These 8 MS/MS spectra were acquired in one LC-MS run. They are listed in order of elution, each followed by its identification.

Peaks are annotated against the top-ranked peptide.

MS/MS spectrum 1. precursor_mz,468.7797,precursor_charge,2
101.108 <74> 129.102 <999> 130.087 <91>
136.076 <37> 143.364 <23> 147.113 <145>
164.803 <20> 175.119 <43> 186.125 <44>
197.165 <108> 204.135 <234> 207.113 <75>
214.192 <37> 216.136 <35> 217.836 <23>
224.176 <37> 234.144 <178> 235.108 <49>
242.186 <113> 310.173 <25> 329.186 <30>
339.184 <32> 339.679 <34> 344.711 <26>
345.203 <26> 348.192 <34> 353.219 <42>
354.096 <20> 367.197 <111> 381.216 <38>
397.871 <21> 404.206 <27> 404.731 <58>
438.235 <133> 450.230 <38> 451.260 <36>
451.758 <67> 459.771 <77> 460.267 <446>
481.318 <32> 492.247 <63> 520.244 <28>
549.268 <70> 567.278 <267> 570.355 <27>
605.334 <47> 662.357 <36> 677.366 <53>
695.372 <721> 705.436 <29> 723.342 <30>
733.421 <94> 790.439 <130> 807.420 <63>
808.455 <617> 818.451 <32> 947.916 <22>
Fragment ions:
y1 +K	147.113
y2 +G	204.135
y3 +Y	367.197
y4 +A	438.235
y5 +E	567.278
y6 +K	695.372
y6^2	348.192
y7 +L	808.455
y7^2	404.731
b2 +KL	242.186
b5 +KEA	570.355
b6 +Y	733.421
b7 +G	790.439
y1-H2O	129.102
y1-NH3	130.087
y2-H2O	186.125
y5-H2O	549.268
y6-H2O	677.366
y6-H2O^2	339.184
y6-NH3^2	339.679
b2-H2O	224.176
b4-H2O	481.318
a1	101.108
a2	214.192
precursor-H2O^2	459.771
precursor-NH3^2	460.267
int(AY-CO)	207.113
int(AY)	235.108
int(KEAY)	492.247
Y immonium	136.076
Candidate: KLKEAYGK (firm, 99%)
Protein match: Tetratricopeptide TPR_2 repeat protein (Amuc_0025, B2UL83) | Location: 597-604

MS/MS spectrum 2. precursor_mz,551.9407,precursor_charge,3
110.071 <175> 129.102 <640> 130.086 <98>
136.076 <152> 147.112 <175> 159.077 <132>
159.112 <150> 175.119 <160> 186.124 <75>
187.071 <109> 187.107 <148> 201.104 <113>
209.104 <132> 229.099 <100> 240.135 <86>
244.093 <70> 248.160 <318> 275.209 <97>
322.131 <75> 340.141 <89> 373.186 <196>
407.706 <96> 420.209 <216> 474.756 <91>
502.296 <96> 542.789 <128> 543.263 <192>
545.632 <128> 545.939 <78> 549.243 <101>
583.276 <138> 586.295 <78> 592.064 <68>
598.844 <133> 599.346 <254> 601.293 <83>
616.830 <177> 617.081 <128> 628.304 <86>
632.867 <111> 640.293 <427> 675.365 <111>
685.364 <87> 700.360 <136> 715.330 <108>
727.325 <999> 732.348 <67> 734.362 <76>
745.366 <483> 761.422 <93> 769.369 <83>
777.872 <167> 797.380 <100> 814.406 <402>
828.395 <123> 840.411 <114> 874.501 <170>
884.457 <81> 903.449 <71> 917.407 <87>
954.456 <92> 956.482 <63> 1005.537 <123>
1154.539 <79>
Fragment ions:
y1 +K	147.112
y2 +T	248.160
y4 +GD	420.209
y5 +Y	583.276
y6 +G	640.293
y7 +S	727.325
y8 +I	840.411
y9 +N	954.456
y11 +AE	1154.539
y14^2 +GKQ	734.362
y15^2 +S	777.872
b2 +VS	187.107
b7	700.360
b8 +N	814.406
b8^2	407.706
y1-H2O	129.102
y1-NH3	130.086
b8-NH3	797.380
a2	159.112
precursor-H2O^3	545.939
int(GK)	186.124
int(EN)	244.093
Y immonium	136.076
Candidate: VSGKQAENISGYGDTK (firm, 99%)
Protein match: beta-galactosidase (Amuc_0824, B2UQC2) | Location: 886-901

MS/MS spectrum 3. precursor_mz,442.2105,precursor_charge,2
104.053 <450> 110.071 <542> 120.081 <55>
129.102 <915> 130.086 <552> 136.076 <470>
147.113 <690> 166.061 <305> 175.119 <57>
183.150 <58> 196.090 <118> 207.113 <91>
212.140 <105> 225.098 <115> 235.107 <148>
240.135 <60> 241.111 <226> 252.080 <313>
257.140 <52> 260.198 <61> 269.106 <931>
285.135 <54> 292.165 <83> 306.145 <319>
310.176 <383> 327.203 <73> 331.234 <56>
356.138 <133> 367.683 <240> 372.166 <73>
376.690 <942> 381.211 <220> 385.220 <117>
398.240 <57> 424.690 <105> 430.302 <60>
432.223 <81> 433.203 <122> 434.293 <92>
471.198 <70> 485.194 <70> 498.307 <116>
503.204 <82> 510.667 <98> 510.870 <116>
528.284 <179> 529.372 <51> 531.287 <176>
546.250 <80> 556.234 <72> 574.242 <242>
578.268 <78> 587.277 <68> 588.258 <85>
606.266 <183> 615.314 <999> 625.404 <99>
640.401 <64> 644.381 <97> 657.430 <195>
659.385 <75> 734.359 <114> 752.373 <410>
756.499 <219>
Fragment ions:
y1 +K	147.113
y2 +Y	310.176
y3 +A	381.211
y4 +F	528.284
y5 +S	615.314
y6 +H	752.373
y6^2	376.690
b2 +MH	269.106
b3 +S	356.138
b4 +F	503.204
b5 +A	574.242
y1-H2O	129.102
y1-NH3	130.086
y2-H2O	292.165
y6-H2O	734.359
y6-H2O^2	367.683
b4-H2O	485.194
b5-H2O	556.234
a2	241.111
a5	546.250
precursor-H2O^2	433.203
int(SF-CO)	207.113
int(HS)	225.098
int(SF)	235.107
int(SFA)	306.145
int(HSF)	372.166
M immonium	104.053
H immonium	110.071
F immonium	120.081
Y immonium	136.076
Candidate: MHSFAYK (firm, 99%)
Protein match: Diaminopimelate decarboxylase (lysA, B2UQ22) | Location: 1-7
Likely co-fragmented peptide: KVQVVALK, charge 2, m/z 442.80; its peaks: y2 260.198, y3 331.234, y4 430.302, y5 529.372, b6 625.404, y6 657.430, y7 756.499

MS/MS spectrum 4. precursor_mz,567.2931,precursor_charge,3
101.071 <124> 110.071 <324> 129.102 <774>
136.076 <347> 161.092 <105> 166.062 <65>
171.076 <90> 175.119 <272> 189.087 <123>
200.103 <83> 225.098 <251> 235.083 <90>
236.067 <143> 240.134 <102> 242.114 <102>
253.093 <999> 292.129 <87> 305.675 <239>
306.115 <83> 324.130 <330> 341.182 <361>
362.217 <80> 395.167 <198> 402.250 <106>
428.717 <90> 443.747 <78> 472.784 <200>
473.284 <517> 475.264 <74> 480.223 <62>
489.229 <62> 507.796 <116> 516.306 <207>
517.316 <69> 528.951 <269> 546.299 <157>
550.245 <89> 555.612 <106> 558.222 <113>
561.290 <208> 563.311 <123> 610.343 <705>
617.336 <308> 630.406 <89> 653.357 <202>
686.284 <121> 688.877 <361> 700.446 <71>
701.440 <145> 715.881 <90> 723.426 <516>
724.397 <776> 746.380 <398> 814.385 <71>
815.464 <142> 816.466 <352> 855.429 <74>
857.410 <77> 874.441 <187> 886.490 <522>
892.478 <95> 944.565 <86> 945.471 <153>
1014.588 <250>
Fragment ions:
y1 +R	175.119
y3 +QV	402.250
y4 +A	473.284
y5 +H	610.343
y5^2	305.675
y6 +L	723.426
y6^2	362.217
y7 +Y	886.490
y7^2	443.747
y8 +K	1014.588
y8^2	507.796
y10^2 +YQ	653.357
y11^2 +A	688.877
y12^2 +A	724.397
y13^3 +H	528.951
b2 +DH	253.093
b3 +A	324.130
b4 +A	395.167
b6 +YQ	686.284
b7 +K	814.385
b8^2 +Y	489.229
y9-NH3^2	563.311
y12-NH3^2	715.881
b2-H2O	235.083
b8-H2O^2	480.223
a2	225.098
precursor-H2O^3	561.290
int(AQ)	200.103
int(YQ)	292.129
Q immonium	101.071
H immonium	110.071
Y immonium	136.076
Candidate: DHAAYQKYLHAQVR (firm, 99%)
Protein match: alpha-L-fucosidase (Amuc_0010, B2UL68) | Location: 251-264

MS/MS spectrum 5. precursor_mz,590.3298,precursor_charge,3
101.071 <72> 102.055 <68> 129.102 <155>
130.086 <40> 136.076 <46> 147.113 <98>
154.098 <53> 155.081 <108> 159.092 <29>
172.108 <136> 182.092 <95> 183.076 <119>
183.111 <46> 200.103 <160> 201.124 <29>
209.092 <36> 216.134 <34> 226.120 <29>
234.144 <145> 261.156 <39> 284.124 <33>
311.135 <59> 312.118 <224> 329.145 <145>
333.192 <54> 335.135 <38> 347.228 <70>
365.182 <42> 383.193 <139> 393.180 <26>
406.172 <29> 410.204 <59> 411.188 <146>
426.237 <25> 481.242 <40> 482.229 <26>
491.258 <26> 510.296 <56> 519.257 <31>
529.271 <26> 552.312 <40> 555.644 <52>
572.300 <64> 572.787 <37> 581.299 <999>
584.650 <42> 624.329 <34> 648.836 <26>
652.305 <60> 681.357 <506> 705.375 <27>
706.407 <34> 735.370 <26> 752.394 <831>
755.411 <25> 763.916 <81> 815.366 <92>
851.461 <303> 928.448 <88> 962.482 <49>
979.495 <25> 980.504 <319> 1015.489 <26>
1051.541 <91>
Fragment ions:
y1 +K	147.113
y2 +N	261.156
y12^2	706.407
y13^2 +D	763.916
y14^3 +K	552.312
b11^2	648.836
b12^2 +I	705.375
y1-H2O	129.102
y1-NH3	130.086
b2-NH3	226.120
precursor-NH3^3	584.650
Q immonium	101.071
Candidate: NKDQQIQLGRDIVNK (good, 90%)
Protein match: ParB-like partition protein (Amuc_0133, B2ULT3) | Location: 197-211
Likely co-fragmented peptide: QAEVAGNYLSK, charge 2, m/z 590.30; its peaks: b2 200.103, y2 234.144, b3 329.145, y3 347.228, y6 681.357, y7 752.394, y8 851.461, y9 980.504, y10 1051.541

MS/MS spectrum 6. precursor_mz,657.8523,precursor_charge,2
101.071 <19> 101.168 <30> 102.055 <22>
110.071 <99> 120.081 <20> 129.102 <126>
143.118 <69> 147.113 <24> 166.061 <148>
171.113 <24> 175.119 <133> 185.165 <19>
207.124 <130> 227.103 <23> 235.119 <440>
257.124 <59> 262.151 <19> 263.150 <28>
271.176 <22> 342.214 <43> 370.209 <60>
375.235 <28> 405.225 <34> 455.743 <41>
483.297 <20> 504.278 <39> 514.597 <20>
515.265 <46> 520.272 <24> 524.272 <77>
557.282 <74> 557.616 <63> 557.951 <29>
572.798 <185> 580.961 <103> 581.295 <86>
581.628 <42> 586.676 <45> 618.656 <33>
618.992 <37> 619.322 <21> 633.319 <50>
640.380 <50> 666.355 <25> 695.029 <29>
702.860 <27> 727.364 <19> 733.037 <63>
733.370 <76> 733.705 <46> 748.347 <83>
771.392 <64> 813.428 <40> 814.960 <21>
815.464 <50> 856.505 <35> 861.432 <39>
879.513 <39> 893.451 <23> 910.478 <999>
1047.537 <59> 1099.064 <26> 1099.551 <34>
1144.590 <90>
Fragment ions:
y1 +R	175.119
y5	666.355
y6 +F	813.428
y7 +P	910.478
y7^2	455.743
y8 +H	1047.537
y8^2	524.272
y9 +P	1144.590
y9^2	572.798
b2 +AV	171.113
b4 +PH	405.225
y7-NH3	893.451
y8-H2O^2	515.265
a2	143.118
int(PH-CO)	207.124
int(PH)	235.119
Q immonium	101.071
H immonium	110.071
F immonium	120.081
Candidate: AVPHPFSQLYR (firm, 99%)
Protein match: Peptidase M23 (Amuc_0465, B2UNJ1) | Location: 306-316
Likely co-fragmented peptide: ERVPSGMHARPSVHQALLDDPELDEEISR, charge 5, m/z 657.53; its peaks: y2 262.151, y3 375.235, y4 504.278, y5 633.319, y6 748.347, y7 861.432

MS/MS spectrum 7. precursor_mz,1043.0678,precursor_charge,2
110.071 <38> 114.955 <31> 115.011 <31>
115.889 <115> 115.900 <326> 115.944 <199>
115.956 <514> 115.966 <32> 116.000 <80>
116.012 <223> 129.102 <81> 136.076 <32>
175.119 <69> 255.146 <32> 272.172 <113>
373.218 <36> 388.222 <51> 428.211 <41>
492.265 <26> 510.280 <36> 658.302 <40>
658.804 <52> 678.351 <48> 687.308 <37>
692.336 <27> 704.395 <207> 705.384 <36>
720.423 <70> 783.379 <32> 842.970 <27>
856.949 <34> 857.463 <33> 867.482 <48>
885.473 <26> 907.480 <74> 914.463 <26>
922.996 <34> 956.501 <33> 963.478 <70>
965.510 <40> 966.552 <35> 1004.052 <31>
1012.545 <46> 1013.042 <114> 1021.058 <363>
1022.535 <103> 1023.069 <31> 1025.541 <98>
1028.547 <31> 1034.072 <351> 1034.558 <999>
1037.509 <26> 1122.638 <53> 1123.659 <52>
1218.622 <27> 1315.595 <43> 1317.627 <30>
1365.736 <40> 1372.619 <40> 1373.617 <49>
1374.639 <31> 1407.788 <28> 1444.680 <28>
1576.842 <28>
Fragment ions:
y1 +R	175.119
y2 +P	272.172
y3 +T	373.218
y4 +H	510.280
y6 +PL	720.423
y7 +F	867.482
y8 +V	966.552
y9 +R	1122.638
y12 +GVE	1407.788
y12^2	704.395
b6	678.351
b9 +GVE	963.478
b12 +RVF	1365.736
b15^2 +PLH	856.949
b16^2 +T	907.480
y2-NH3	255.146
y4-H2O	492.265
y14-NH3	1576.842
precursor-H2O^2	1034.072
precursor-NH3^2	1034.558
H immonium	110.071
Y immonium	136.076
Candidate: KISYGEGVERVFPLHTPR (firm, 99%)
Protein match: Large ribosomal subunit protein bL19 (rplS, B2UM93) | Location: 62-79

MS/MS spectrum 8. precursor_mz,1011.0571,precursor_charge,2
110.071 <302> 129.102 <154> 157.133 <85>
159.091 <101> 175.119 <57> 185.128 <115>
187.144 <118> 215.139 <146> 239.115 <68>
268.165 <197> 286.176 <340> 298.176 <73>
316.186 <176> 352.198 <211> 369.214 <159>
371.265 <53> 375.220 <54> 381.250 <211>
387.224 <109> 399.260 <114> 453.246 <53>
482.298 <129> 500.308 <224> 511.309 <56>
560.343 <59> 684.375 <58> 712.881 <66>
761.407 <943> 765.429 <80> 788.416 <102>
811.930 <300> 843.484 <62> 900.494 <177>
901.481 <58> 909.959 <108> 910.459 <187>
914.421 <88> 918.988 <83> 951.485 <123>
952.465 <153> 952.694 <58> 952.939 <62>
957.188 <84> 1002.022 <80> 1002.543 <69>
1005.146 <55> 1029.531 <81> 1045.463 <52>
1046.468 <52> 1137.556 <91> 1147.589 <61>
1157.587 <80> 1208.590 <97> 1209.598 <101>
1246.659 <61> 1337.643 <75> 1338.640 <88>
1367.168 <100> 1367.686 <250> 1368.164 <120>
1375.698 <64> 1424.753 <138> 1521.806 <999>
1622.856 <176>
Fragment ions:
y3 +VEK	375.220
y5 +GK	560.343
y8 +GPW	900.494
y9 +E	1029.531
y10 +Q	1157.587
y12^2 +PI	684.375
y13 +G	1424.753
y13^2	712.881
y14 +P	1521.806
y14^2	761.407
y15 +T	1622.856
y15^2	811.930
y17^2 +TI	918.988
b2 +AI	185.128
b3 +T	286.176
b4 +I	399.260
b5 +T	500.308
y1-H2O	129.102
b3-H2O	268.165
b4-H2O	381.250
b5-H2O	482.298
a2	157.133
a4	371.265
precursor-NH3^2	1002.543
int(TIT-H2O)	298.176
int(TIT)	316.186
int(ITPG)	369.214
W immonium	159.091
Candidate: AITITPGPIQEGPWGKVEK (firm, 99%)
Protein match: NADH-quinone oxidoreductase subunit I (nuoI, B2ULY5) | Location: 101-119
Likely co-fragmented peptide: TLHTQYDWEMPEWVRMDPQQKEAWYNYHKAR, charge 4, m/z 1009.97; its peaks: y1 175.119, b2 215.139, b3 352.198, b4 453.246, y4 511.309, y6 788.416, y7 951.485, y8 1137.556, y9 1208.590, y10 1337.643

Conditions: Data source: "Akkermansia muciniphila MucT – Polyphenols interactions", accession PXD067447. Sample species: Akkermansia muciniphila ATCC BAA-835. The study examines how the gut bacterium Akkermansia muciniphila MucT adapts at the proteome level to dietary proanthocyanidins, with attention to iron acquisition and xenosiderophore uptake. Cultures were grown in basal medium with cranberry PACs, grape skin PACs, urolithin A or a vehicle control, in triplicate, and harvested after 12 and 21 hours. Experimental condition: strain: MucT (ATCC BAA-835); material: cells; medium: basal medium; treatment: vehicle control; time: 21 h. The enzyme used for digestion was trypsin. Mass spectrometer: Orbitrap Exploris 480. Fragmentation method: HCD.